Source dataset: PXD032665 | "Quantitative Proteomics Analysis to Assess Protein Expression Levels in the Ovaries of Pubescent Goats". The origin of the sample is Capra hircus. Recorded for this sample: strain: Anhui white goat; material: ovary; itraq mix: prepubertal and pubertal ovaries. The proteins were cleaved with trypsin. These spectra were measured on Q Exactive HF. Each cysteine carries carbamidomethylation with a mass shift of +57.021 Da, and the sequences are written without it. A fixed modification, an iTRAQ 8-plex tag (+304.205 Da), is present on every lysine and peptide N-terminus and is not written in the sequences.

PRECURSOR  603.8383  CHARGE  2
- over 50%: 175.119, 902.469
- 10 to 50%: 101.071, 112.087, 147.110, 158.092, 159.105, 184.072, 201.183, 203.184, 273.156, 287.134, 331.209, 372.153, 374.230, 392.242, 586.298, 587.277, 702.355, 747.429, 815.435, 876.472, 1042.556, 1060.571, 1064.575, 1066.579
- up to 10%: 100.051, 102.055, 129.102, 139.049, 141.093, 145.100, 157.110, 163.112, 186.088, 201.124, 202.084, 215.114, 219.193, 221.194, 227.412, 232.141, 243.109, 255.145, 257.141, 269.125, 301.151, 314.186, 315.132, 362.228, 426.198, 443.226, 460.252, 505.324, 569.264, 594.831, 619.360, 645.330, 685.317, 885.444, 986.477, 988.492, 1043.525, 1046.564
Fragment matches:
175.119,y1 +R
232.141,y2 +G
331.209,y3 +V
460.252,y4 +E
645.330,y6 +GQ
702.355,y7 +G
815.435,y8 +I
392.242,b1 +S
505.324,b2 +I
747.429,b5 +GGQ
876.472,b6 +E
157.110,y1-H2O
158.092,y1-NH3
215.114,y2-NH3
314.186,y3-NH3
443.226,y4-NH3
685.317,y7-NH3
594.831,prec-H2O++
243.109,int. GGQ
372.153,int. GGQE
101.071,Imm-Q
102.055,Imm-E
112.087,Imm-R-NH3
Hits:
1. SIGGQEVGR (confidence 0.99)
PTMs: only the fixed ones | Molecular formula: C43[13C]7H87N16[15N]O17 | Calculated monoisotopic mass: 1205.6671 Da | Error: -4.2 ppm | Protein match: Peptidyl-prolyl cis-trans isomerase (PPIH, A0A8C2NBY7) | Position in protein: 110-118 | Observed mass: 1205.662 Da | Termini: one end was not made by the enzyme | Stretches of unproven order: G4-Q5